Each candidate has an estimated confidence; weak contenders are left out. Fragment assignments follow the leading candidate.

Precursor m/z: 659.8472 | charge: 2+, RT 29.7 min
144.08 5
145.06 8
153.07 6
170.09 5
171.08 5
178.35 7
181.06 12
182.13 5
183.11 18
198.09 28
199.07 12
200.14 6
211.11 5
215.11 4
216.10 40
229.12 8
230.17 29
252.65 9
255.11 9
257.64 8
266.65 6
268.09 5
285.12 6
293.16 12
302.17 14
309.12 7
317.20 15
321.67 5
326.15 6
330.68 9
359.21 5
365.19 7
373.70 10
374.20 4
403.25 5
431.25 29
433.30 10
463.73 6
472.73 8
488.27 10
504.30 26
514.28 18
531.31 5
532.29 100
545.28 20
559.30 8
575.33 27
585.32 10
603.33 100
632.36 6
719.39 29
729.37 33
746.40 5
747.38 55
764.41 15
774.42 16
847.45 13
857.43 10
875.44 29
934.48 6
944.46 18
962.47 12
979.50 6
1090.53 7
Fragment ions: no assignments
Matches: unidentified
Precursor neutral mass: 1317.680 Da

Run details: Species in the dataset: Homo sapiens and Mus musculus. Experimental condition: material: patient-derived xenograft tumor; clinical group: ER-positive breast cancer; fraction: 04. Digestion was done with trypsin. Instrument: LTQ Orbitrap (fragmentation by HCD).